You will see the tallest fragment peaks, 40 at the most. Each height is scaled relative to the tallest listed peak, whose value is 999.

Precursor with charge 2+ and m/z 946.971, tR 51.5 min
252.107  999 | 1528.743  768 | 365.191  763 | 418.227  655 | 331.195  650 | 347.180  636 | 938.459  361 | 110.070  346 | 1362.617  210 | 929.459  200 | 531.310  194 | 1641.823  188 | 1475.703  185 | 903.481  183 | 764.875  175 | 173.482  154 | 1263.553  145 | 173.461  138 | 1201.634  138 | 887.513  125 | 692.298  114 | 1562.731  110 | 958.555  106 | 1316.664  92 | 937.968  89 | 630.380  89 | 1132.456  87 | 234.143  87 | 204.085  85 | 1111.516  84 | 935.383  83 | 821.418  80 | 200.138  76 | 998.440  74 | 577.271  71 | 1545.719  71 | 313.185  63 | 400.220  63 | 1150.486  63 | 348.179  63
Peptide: HNLPDDNEAGSLVISPSK
How sure: 0.99
Alternative assignments: nothing close
Modifications: none; Molecular formula: C80H129N23O30; Intensity explained: 87%; Cleavages seen: 11 of 17; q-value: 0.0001; Source protein: pancreatic elastase II (ROHU_014834, A0A498NSI9); Protein's organism: Labeo rohita; Neutral mass: 1891.927 Da; Order not shown by the fragments: H1-N2, P4-D5, N7-E8, G10-L12, S17-K18
Labelled peaks: H immonium (110.07) | y_2 (234.14) | b_2 (252.11) | y_3-H2O (313.19) | y_3 (331.20) | b_3-H2O (347.18) | b_3 (365.19) | y_4-H2O (400.22) | y_4 (418.23) | y_5 (531.31) | b_5 (577.27) | y_6 (630.38) | b_6 (692.30) | y_15++ (764.88) | y_16++ (821.42) | y_9 (887.51) | b_8 (935.38) | precursor-H2O++ (937.97) | precursor-NH3++ (938.46) | y_10 (958.56) | b_11-H2O (1132.46) | y_12 (1201.63) | b_12 (1263.55) | y_13 (1316.66) | b_13 (1362.62) | b_14 (1475.70) | y_15 (1528.74) | b_15-NH3 (1545.72) | b_15 (1562.73) | y_16 (1641.82)

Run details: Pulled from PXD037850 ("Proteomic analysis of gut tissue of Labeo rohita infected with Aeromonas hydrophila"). The sample derives from Labeo rohita. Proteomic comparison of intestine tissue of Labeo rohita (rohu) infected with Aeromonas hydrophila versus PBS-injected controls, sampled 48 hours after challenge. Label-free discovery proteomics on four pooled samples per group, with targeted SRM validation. Experimental condition: material: intestine tissue; treatment: vehicle (PBS injection); time: 48 hours post infection. Proteolysis was carried out with trypsin. MS instrument: Orbitrap Fusion | fragmentation: HCD.